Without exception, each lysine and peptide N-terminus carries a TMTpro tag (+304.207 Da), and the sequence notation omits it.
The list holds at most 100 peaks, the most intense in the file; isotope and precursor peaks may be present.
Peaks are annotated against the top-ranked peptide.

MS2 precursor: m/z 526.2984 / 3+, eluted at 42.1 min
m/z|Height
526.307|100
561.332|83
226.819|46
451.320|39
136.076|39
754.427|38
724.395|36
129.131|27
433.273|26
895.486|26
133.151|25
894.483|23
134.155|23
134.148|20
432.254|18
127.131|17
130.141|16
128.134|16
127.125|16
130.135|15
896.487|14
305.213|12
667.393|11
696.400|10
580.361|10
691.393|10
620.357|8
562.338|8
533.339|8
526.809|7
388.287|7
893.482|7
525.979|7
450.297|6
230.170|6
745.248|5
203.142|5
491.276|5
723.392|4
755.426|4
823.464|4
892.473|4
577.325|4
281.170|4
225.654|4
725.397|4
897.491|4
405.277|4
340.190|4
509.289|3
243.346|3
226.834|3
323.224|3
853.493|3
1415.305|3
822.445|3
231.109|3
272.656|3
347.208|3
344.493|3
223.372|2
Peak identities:
451.320  y1+ +K
580.361  y2+ +E
667.393  y3+ +S
754.427  y4+ +S
853.493  y5+ +V
433.273  b1+ +Q
561.332  b2+ +Q
724.395  b3+ +Y
823.464  b4+ +V
405.277  a1+
533.339  a2+
696.400  a3+
136.076  immonium Y
305.213  cleaved tag
127.125  tag reporter
127.131  tag reporter
128.134  tag reporter
129.131  tag reporter
130.135  tag reporter
130.141  tag reporter
133.151  tag reporter
134.148  tag reporter
134.155  tag reporter
562.338  b2+ isotope
725.397  b3+ isotope
755.426  y4+ isotope
Suggested sequence: QQYVSSEK
Estimated probability: 99%
Modified residues: only the fixed ones | Molecular formula: C57[13C]14H115N13[15N]4O22 | Precursor error: -1.3 ppm | Intensity explained: 59% | Bond coverage: 7 of 7 | Order not shown by the fragments: none

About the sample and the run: Proteins were digested with trypsin. Acquisition was done on Orbitrap Fusion Lumos.